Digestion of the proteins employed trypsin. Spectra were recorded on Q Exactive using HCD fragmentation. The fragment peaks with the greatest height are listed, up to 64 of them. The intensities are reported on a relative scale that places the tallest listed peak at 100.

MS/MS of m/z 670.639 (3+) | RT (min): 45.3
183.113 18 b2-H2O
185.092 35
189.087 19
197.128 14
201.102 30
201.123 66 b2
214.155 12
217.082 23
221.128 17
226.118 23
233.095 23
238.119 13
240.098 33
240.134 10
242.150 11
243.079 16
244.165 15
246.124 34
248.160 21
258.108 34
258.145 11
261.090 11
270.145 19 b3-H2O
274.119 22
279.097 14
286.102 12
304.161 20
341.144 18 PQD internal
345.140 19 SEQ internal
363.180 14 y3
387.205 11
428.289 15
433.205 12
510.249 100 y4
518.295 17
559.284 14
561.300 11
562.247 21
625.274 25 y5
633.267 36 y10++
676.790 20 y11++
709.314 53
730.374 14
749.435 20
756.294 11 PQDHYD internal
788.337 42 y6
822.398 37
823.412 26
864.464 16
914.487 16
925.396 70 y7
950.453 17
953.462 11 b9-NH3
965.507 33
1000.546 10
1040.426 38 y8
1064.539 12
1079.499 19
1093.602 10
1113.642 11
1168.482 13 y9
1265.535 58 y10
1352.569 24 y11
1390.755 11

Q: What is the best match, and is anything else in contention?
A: LSSEQLSPQDHYDFGMR, probability 99%

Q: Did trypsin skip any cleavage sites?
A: No site was missed.

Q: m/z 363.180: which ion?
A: m/z 363.180: y3, the last 3 residues (GMR), charge 1+.